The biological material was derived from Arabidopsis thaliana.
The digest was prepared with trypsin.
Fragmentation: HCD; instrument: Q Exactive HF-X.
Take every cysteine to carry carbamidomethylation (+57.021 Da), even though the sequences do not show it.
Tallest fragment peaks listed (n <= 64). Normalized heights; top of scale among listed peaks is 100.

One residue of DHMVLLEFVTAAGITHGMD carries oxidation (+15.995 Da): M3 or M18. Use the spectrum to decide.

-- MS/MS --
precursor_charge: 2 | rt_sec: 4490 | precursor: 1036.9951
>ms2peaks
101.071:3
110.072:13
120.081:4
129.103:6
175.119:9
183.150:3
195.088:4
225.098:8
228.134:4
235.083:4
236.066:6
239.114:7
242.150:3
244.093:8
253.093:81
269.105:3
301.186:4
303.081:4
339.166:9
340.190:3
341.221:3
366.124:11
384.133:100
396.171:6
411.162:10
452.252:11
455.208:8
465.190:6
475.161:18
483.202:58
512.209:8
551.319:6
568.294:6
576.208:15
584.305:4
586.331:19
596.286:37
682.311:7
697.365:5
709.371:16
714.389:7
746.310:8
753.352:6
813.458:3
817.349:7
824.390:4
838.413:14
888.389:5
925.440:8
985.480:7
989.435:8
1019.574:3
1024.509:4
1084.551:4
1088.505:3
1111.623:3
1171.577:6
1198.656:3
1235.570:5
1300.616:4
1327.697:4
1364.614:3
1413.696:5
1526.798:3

The evidence from b3 at 384.133, b4 at 483.202 and b5 at 596.286 fits M18 and not M3. It sits on M18: DHMVLLEFVTAAGITHGM[Oxidation]D.

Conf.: very high, 99%
Assignments: H immonium at 110.07; F immonium at 120.08; internal HG at 195.09; a2 at 225.10; b2-H2O at 235.08; internal TH at 239.11; internal AGI at 242.15; b2 at 253.09; internal HM at 269.11; b3-H2O at 366.12; b3 at 384.13; y4-CH4SO at 411.16; a4 at 455.21; b4-H2O at 465.19; y4 at 475.16; b4 at 483.20; y5-CH4SO at 512.21; a5 at 568.29; y5 at 576.21; b5 at 596.29; y7-CH4SO at 682.31; b6 at 709.37; y7 at 746.31; y8-CH4SO at 753.35; y8 at 817.35; y9-CH4SO at 824.39; b7 at 838.41; y9 at 888.39; y10-CH4SO at 925.44; b8 at 985.48; y10 at 989.44; y11-CH4SO at 1024.51; b9 at 1084.55; y11 at 1088.51; y12-CH4SO at 1171.58; y12 at 1235.57; y13-CH4SO at 1300.62; y13 at 1364.61; y14-CH4SO at 1413.70